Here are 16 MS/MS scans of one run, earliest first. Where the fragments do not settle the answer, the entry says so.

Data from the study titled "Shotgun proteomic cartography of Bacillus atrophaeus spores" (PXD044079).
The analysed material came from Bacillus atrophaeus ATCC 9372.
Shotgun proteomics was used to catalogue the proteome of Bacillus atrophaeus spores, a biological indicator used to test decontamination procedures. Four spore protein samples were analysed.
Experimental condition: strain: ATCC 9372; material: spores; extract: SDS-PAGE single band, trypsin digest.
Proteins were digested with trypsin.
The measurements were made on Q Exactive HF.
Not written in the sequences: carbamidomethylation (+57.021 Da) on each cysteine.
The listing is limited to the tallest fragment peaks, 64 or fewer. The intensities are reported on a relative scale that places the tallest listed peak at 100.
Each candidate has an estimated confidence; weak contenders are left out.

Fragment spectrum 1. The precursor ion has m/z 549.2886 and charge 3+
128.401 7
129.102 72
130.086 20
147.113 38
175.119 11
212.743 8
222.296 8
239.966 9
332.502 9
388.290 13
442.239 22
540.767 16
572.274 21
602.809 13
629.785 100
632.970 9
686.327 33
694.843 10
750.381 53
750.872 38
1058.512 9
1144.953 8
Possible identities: no peptide assigned

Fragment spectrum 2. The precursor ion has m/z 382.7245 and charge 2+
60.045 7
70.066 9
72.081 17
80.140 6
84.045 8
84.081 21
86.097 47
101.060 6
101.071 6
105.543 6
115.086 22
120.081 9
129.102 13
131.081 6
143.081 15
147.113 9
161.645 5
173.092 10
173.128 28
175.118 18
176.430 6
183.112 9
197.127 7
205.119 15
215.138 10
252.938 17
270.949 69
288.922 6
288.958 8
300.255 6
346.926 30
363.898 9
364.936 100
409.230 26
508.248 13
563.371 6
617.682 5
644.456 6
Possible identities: not identified

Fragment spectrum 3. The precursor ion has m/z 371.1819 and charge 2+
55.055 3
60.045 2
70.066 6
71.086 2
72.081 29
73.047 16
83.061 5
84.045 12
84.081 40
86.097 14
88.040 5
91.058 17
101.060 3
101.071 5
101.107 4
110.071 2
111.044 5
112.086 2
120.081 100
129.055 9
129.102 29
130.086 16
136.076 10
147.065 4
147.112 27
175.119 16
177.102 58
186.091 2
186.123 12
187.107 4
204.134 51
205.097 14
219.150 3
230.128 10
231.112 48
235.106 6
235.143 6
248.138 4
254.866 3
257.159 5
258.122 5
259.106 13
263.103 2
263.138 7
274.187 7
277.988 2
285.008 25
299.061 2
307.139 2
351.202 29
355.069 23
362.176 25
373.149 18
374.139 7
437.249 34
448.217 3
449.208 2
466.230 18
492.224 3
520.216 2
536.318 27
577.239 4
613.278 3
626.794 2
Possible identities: unassigned

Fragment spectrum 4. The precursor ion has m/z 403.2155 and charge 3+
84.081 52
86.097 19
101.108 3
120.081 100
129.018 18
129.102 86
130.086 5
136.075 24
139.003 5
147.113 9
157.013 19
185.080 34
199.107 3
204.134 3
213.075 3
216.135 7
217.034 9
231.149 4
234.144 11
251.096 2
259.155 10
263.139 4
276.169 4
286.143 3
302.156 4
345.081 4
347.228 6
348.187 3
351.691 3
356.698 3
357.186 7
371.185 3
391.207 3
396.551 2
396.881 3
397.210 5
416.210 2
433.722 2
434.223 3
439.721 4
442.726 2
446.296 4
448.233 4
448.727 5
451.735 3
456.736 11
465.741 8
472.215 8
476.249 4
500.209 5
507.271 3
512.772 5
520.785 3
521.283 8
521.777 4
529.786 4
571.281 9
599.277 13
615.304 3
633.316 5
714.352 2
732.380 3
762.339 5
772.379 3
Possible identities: unknown

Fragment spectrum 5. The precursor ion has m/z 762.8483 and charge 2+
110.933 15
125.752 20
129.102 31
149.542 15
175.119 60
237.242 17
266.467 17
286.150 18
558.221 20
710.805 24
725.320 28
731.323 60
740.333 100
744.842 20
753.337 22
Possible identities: no peptide assigned

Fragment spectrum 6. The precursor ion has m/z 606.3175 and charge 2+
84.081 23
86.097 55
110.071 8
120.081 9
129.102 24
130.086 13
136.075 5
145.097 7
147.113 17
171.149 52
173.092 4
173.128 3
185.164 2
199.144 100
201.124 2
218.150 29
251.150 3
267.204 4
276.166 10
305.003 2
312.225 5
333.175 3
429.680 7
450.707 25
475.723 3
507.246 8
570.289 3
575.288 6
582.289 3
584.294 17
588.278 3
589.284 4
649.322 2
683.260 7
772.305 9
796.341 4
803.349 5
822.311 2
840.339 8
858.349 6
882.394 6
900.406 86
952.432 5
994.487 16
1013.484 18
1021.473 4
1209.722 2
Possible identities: unassigned

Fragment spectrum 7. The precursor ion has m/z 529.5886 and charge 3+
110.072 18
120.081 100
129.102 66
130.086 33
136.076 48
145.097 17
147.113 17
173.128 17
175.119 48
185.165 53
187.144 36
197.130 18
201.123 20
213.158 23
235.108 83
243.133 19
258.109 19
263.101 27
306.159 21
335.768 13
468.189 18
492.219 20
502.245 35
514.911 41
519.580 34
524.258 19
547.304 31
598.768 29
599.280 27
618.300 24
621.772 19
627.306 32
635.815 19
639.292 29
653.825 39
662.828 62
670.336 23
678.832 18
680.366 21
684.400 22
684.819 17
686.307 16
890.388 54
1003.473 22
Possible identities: unidentified

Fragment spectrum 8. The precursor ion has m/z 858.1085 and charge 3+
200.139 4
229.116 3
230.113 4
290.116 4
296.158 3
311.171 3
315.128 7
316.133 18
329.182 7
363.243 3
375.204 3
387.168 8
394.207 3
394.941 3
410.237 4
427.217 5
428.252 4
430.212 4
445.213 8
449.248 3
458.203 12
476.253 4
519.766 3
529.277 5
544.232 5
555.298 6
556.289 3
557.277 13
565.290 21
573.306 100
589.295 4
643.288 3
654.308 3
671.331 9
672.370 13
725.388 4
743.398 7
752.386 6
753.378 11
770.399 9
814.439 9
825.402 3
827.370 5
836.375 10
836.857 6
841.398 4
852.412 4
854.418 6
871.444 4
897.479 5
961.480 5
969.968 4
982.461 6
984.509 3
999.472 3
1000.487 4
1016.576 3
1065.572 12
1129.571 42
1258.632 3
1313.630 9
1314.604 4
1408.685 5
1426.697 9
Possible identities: no peptide assigned

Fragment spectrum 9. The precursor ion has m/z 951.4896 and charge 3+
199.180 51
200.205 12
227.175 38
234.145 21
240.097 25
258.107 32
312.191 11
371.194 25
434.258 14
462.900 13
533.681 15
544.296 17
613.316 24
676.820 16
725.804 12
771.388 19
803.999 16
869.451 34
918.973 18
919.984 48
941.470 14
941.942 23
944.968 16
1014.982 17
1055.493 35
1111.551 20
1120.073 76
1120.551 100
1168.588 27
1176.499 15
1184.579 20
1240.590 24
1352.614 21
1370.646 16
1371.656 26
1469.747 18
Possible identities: no peptide assigned

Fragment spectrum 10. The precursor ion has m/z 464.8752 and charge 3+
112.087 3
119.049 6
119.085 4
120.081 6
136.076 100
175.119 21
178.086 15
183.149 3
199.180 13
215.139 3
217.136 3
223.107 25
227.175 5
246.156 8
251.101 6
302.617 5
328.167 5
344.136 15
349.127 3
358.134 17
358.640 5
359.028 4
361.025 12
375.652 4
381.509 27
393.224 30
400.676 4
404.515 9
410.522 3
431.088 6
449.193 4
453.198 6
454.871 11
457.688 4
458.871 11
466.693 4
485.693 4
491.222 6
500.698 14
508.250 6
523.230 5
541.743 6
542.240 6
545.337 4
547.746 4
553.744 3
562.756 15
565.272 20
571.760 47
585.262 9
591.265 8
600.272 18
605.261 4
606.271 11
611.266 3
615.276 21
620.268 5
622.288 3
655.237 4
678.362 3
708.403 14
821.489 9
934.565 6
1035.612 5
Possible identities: unassigned

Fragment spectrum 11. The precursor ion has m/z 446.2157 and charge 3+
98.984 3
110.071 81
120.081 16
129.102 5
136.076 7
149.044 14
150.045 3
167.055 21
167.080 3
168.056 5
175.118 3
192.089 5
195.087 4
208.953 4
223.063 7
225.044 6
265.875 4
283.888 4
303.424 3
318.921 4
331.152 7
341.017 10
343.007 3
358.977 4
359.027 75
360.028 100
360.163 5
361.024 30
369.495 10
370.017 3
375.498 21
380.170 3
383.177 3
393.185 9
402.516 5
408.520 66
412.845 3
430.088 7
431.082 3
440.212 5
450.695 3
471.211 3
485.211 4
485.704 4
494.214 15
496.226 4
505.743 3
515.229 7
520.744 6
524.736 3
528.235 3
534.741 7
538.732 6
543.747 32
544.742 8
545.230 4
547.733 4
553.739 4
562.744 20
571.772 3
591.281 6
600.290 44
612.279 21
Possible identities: unassigned

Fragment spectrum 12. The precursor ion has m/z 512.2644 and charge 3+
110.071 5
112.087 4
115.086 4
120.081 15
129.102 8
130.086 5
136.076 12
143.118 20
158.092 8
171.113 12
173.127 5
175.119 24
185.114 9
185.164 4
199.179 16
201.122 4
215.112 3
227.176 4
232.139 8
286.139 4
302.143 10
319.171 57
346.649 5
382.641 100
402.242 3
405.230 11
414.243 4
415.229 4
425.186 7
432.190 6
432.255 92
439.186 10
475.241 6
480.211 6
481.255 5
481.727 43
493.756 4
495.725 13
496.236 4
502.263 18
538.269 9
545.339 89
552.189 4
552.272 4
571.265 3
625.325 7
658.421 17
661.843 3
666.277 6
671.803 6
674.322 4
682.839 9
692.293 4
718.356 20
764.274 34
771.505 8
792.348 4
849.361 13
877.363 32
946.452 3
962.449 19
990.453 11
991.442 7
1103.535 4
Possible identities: unidentified

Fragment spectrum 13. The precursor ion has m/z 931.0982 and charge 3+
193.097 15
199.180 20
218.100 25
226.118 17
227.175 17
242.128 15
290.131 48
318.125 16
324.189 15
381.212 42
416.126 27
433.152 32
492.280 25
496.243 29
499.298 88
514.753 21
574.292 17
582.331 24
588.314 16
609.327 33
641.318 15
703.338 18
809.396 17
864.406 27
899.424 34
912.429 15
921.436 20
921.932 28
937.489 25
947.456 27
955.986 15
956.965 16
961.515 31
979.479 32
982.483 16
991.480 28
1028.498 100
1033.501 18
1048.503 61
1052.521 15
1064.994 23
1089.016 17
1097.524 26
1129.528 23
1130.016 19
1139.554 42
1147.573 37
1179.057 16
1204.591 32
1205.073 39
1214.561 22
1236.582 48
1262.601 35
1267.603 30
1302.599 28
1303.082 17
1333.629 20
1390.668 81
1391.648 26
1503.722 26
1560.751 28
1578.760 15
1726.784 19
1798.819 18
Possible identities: not identified
Some peaks fit a peptide that may have been co-isolated: MAVGLGADVTMIDLNADR (2+), giving y5 588.314 | y6 703.338 | y8 947.456 | y9 1048.503 | y10 1147.573 | y11 1262.601 | y13 1390.668

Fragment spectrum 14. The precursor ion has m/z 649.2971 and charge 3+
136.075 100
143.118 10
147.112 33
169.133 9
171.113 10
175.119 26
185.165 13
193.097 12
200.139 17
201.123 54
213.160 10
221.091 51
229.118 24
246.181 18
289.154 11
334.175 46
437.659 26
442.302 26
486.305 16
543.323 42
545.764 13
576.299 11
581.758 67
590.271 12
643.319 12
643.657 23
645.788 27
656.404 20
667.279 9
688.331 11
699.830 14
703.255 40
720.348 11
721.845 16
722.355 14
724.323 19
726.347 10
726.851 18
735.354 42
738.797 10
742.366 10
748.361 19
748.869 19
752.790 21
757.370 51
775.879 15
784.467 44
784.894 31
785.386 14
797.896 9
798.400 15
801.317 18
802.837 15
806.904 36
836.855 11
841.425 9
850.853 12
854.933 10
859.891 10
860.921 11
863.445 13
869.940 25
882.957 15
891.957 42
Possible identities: unidentified

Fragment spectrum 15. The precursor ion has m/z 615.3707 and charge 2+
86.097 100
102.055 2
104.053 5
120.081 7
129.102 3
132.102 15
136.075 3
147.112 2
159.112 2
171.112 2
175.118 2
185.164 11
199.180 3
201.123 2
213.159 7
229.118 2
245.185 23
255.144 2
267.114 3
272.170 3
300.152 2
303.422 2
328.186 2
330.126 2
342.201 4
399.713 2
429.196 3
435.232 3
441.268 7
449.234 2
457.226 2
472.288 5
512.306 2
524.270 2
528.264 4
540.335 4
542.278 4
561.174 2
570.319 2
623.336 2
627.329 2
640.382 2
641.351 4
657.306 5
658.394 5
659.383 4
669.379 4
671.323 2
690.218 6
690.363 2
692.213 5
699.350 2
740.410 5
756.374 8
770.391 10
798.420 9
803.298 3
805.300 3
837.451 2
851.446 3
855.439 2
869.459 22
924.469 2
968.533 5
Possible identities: unidentified

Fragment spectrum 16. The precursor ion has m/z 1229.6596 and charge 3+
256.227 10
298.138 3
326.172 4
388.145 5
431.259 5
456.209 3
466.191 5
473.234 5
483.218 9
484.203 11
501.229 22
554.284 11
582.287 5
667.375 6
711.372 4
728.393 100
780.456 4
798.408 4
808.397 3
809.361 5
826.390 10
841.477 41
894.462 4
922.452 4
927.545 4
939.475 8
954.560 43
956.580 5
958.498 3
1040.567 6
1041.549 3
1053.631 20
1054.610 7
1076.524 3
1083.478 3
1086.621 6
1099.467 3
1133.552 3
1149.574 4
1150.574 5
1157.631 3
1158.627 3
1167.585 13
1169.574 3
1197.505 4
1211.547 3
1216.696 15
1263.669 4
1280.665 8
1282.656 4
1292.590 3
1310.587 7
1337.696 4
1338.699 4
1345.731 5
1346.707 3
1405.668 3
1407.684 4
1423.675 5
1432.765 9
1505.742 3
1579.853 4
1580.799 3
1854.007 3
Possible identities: none found